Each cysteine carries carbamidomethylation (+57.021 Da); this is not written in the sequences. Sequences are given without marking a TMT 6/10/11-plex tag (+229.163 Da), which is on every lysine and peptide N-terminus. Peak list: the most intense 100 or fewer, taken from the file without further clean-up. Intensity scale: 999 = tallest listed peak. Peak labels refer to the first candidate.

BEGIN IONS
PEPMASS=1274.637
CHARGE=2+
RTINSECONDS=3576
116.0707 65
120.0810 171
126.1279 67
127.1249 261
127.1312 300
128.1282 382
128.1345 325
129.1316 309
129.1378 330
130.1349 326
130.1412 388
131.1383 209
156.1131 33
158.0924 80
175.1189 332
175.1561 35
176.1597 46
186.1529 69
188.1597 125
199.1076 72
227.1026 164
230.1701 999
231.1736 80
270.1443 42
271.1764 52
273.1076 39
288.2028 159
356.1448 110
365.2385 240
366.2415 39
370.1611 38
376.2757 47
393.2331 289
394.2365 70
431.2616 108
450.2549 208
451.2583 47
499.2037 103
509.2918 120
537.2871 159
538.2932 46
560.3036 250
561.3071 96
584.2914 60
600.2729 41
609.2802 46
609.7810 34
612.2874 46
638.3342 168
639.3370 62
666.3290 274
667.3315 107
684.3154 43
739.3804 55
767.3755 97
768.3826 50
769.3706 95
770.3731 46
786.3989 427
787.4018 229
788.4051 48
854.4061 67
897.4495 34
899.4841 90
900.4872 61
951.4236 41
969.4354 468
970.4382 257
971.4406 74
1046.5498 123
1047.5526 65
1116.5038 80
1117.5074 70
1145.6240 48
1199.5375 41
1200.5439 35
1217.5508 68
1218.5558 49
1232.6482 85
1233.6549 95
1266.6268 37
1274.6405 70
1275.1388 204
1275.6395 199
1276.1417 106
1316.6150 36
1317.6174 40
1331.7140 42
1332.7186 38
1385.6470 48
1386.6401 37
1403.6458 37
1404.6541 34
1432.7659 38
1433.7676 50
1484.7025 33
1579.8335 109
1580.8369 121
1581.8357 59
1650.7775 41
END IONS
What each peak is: 175.1189 y1+ +R | 288.2028 y2+ +L | 431.2616 y3+ +E(+14.02) | 560.3036 y4+ +E | 786.3989 y6+ +PE | 899.4841 y7+ +I | 1046.5498 y8+ +F | 1145.6240 y9+ +V | 1232.6482 y10+ +S | 1331.7140 y11+ +V | 1432.7659 y12+ +T | 1579.8335 y13+ +F | 393.2331 b1+ +Y | 450.2549 b2+ +G | 537.2871 b3+ +S | 666.3290 b4+ +E | 767.3755 b5+ +T | 854.4061 b6+ +S | 969.4354 b7+ +D | 1116.5038 b8+ +F | 1217.5508 b9+ +T | 1316.6150 b10+ +V | 1403.6458 b11+ +S | 158.0924 y1-NH3+ | 271.1764 y2-NH3+ | 769.3706 y6-NH3+ | 951.4236 b7-H2O+ | 1199.5375 b9-H2O+ | 1385.6470 b11-H2O+ | 1484.7025 b12-H2O+ | 365.2385 a1+ | 509.2918 a3+ | 638.3342 a4+ | 739.3804 a5+ | 1274.6405 p++ | 199.1076 int. PE-CO | 227.1026 int. PE | 273.1076 int. EE(+14.02) | 356.1448 int. PEE | 499.2037 int. PEEE(+14.02) | 612.2874 int. PEEE(+14.02)L | 120.0810 immonium F | 230.1701 tag ion | 126.1279 tag reporter | 127.1249 tag reporter | 127.1312 tag reporter | 128.1282 tag reporter | 128.1345 tag reporter | 129.1316 tag reporter | 129.1378 tag reporter | 130.1349 tag reporter | 130.1412 tag reporter | 131.1383 tag reporter | 231.1736 tag ion isotope | 366.2415 a1+ isotope | 394.2365 b1+ isotope | 451.2583 b2+ isotope | 538.2932 b3+ isotope | 561.3071 y4+ isotope | 639.3370 a4+ isotope | 667.3315 b4+ isotope | 768.3826 b5+ isotope | 770.3731 y6-NH3+ isotope | 787.4018 y6+ isotope | 788.4051 y6+ 2nd isotope | 900.4872 y7+ isotope | 970.4382 b7+ isotope | 971.4406 b7+ 2nd isotope | 1047.5526 y8+ isotope | 1117.5074 b8+ isotope | 1200.5439 b9-H2O+ isotope | 1218.5558 b9+ isotope | 1233.6549 y10+ isotope | 1275.1388 p++ isotope | 1275.6395 p++ 2nd isotope | 1276.1417 p++ 3rd isotope | 1317.6174 b10+ isotope | 1332.7186 y11+ isotope | 1386.6401 b11-H2O+ isotope | 1404.6541 b11+ isotope | 1433.7676 y12+ isotope | 1580.8369 y13+ isotope | 1581.8357 y13+ 2nd isotope
ID: YGSETSDFTVSVFIPEEE(+14.02)LR
P(correct): 85%
Calculated monoisotopic mass: 2547.2584 Da | Explained intensity: 93% | Bonds covered: 18 of 19 | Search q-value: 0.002 | Protein match: Myomesin-1 (Myom1, Q62234) | Species: Mus musculus | Order not fixed by the main ion series: P15-E16

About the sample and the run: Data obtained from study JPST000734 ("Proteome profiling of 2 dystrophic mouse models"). The sample was taken from Mus musculus. Sample conditions: strain: C57BL/6 background; material: tibialis anterior muscle; health: mixed: healthy and Duchenne muscular dystrophy models; time: 16 weeks of age; multiplexed genotypes: wild type, mdx, mdx52 (3 mice each); fraction: IEF fraction 12. The peptides result from digestion with trypsin. Fragmentation was carried out by HCD, with Q Exactive as the instrument.